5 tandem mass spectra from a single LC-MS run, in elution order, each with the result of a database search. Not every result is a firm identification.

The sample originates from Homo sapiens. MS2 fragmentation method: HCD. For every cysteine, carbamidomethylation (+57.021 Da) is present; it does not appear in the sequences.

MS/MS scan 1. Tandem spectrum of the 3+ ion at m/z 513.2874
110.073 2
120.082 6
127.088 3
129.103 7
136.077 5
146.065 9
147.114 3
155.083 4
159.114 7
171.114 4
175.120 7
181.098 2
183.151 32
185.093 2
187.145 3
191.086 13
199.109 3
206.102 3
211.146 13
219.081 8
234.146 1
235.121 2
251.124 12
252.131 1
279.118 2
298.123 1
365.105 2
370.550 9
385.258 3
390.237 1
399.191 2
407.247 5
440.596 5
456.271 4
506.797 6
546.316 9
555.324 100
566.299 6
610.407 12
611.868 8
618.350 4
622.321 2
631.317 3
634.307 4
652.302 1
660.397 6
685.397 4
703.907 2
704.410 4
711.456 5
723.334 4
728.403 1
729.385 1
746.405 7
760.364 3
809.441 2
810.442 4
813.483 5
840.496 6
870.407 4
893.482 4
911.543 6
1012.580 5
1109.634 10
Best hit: MSPLPTAETPKPLR [secure]
Ion assignments: 171.114 -> internal-PT-CO, 175.120 -> y1, 181.098 -> internal-PT-H2O, 183.151 -> internal-PL-CO, 185.093 -> internal-SP, 191.086 -> a2, 199.109 -> internal-PT, 211.146 -> internal-PL, 219.081 -> b2, 298.123 -> b3-H2O, 385.258 -> y3, 399.191 -> internal-PTAE, 440.596 -> y12^3+, 456.271 -> y8^2+, 506.797 -> y9^2+, 546.316 -> y10-H2O^2+, 555.324 -> y10^2+, 610.407 -> y5, 611.868 -> y11^2+, 660.397 -> y12^2+, 703.907 -> y13^2+, 711.456 -> y6, 840.496 -> y7, 911.543 -> y8, 1012.580 -> y9, 1109.634 -> y10

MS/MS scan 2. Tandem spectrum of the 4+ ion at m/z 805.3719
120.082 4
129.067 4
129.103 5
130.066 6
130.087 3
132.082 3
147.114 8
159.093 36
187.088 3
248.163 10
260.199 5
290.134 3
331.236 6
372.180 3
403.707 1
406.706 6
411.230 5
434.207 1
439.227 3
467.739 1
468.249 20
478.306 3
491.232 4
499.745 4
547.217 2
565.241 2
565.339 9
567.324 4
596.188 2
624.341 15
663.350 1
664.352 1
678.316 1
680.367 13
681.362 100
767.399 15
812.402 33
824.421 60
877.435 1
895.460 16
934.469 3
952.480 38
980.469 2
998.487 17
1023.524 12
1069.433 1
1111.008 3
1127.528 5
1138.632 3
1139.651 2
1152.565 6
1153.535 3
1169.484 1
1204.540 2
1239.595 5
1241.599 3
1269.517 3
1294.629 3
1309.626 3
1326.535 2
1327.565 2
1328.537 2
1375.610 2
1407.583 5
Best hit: SMAKYYASEIAGQ[+0.9840]TTSKCIEWMGGVGYTK [uncertain]; or SMAKYYASEIAGQTTSKCIEWMGGVGYTK with an M+1 precursor [outside chance]
Ion assignments (top candidate): 129.067 -> internal-AG, 129.103 -> y1-H2O, 130.087 -> y1-NH3, 147.114 -> y1, 159.093 -> immonium W, 248.163 -> y2, 406.706 -> y8^2+, 411.230 -> y3, 468.249 -> y4, 491.232 -> y9-NH3^2+, 499.745 -> y9^2+, 567.324 -> y5, 624.341 -> y6, 663.350 -> y7-H2O, 681.362 -> y7, 812.402 -> y8, 980.469 -> y9-H2O, 998.487 -> y9, 1127.528 -> y10

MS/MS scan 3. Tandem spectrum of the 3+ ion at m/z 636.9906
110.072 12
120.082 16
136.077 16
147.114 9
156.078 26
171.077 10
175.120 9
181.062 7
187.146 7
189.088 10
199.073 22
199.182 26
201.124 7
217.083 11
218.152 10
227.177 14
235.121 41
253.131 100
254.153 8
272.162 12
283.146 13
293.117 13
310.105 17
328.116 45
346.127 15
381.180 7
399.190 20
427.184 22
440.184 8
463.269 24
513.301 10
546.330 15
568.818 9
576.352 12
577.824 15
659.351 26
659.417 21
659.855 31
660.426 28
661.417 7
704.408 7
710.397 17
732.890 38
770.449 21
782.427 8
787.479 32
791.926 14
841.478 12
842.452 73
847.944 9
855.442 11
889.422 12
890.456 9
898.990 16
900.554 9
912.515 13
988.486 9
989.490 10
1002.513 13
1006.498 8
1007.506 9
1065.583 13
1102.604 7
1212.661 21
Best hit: ESEVFYELAHQLPLPH [secure]
Ion assignments: 110.072 -> immonium H, 120.082 -> immonium F, 136.077 -> immonium Y, 156.078 -> y1, 189.088 -> a2, 199.073 -> b2-H2O, 217.083 -> b2, 235.121 -> y2-H2O, 253.131 -> y2, 293.117 -> internal-YE, 328.116 -> b3-H2O, 346.127 -> b3, 427.184 -> b4-H2O, 440.184 -> internal-FYE, 463.269 -> y4, 513.301 -> y9^2+, 568.818 -> y10-H2O^2+, 576.352 -> y5, 577.824 -> y10^2+, 659.351 -> y11^2+, 659.855 -> y11^2+ M+1, 704.408 -> y6, 732.890 -> y12^2+, 782.427 -> y13^2+, 841.478 -> y7, 890.456 -> y15^2+, 912.515 -> y8

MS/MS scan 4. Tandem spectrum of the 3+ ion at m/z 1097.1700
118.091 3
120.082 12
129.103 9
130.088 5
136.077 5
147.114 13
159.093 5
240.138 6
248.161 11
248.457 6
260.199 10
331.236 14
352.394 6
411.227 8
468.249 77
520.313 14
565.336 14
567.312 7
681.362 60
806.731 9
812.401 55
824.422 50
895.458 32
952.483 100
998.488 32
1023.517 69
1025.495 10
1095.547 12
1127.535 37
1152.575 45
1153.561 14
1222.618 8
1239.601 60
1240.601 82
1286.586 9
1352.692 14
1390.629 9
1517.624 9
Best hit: ASMAKYYASEIAGQTTSKCIEWMGGVGYTK with an M+1 precursor [uncertain]; or ASMAKYYASEIAGQ[+0.9840]TTSKCIEWMGGVGYTK [outside chance]
Ion assignments (top candidate): 129.103 -> y1-H2O, 130.088 -> y1-NH3, 136.077 -> immonium Y, 147.114 -> y1, 159.093 -> immonium W, 248.161 -> y2, 411.227 -> y3, 468.249 -> y4, 567.312 -> y5, 681.362 -> y7, 812.401 -> y8, 998.488 -> y9, 1127.535 -> y10, 1222.618 -> y11-H2O, 1240.601 -> y11, 1286.586 -> b12

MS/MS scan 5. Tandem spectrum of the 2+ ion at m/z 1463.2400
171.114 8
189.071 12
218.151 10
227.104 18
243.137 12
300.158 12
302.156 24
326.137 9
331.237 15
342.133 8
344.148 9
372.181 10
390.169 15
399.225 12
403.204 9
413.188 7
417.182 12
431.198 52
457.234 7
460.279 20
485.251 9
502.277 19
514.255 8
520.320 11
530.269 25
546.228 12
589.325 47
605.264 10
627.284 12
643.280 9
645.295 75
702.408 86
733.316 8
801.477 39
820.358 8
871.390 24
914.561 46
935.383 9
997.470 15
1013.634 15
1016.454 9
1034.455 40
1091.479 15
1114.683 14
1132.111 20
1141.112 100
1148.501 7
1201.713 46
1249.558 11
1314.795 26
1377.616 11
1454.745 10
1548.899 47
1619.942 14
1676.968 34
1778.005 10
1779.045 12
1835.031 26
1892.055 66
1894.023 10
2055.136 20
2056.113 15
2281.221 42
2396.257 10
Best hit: MGIEVDPEYGGTGASFLSTVLVIEELAK [probable]
Ion assignments: 171.114 -> internal-GI, 189.071 -> b2, 218.151 -> y2, 227.104 -> internal-PE, 243.137 -> internal-IE, 300.158 -> internal-GIE, 302.156 -> b3, 326.137 -> internal-EVD-H2O, 331.237 -> y3, 342.133 -> internal-DPE, 344.148 -> internal-EVD, 372.181 -> internal-IEE, 390.169 -> internal-PEY, 399.225 -> internal-GIEV, 403.204 -> a4, 413.188 -> b4-H2O, 431.198 -> b4, 457.234 -> internal-IEVD, 460.279 -> y4, 502.277 -> a5, 530.269 -> b5, 589.325 -> y5, 605.264 -> internal-PEYGGT, 627.284 -> b6-H2O, 645.295 -> b6, 702.408 -> y6, 801.477 -> y7, 871.390 -> b8, 914.561 -> y8, 1013.634 -> y9, 1016.454 -> b9-H2O, 1034.455 -> b9, 1091.479 -> b10, 1114.683 -> y10, 1132.111 -> y22-H2O^2+, 1141.112 -> y22^2+, 1148.501 -> b11, 1201.713 -> y11, 1249.558 -> b12, 1314.795 -> y12, 1377.616 -> b14, 1454.745 -> prec-NH3^2+, 1548.899 -> y14, 1619.942 -> y15, 1676.968 -> y16, 1778.005 -> y17, 1835.031 -> y18, 1892.055 -> y19, 2055.136 -> y20, 2281.221 -> y22, 2396.257 -> y23